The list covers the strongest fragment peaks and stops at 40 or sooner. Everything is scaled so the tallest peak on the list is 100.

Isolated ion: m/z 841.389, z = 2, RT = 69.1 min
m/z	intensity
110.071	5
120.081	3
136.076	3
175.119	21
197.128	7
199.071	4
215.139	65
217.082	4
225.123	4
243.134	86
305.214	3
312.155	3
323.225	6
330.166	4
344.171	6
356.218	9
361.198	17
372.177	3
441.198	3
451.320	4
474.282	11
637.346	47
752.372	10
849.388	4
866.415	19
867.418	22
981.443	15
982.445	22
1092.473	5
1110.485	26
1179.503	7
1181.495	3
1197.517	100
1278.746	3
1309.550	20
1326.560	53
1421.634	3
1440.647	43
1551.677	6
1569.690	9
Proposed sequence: IELESEDNDYLWR (confident)
Modifications: none
Intensity explained: 77%
Backbone bonds with an ion: 11 of 12
Precursor neutral mass: 1680.763 Da
Residues the ladder does not order: I1-E2
What each peak is:
ion	m/z
y9	1197.517
b2	243.134
a2	215.139
y10	1326.560
y4	637.346
y8	1110.485
y1	175.119
y6	866.415
y2	361.198
y7	981.443
y3	474.282
y5	752.372
b3	356.218
y9-H2O	1179.503
y2-NH3	344.171
y8-H2O	1092.473
int(ES)	217.082
int(ES-H2O)	199.071
b2-H2O	225.123
y6-NH3	849.388
int(LES)	330.166
immonium Y	136.076
int(ELE)	372.177
int(LES-H2O)	312.155
y11-H2O	1421.634

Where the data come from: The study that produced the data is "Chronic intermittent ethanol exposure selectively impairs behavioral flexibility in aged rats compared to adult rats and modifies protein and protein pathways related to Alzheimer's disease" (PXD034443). organism=Rattus norvegicus. Conditions of this sample: material: hippocampus; time: young adult (8 weeks old at start); tmt mix: ethanol gavage and water gavage rats; fraction: 24. Proteins were subjected to digestion with trypsin. The instrument was Q Exactive HF.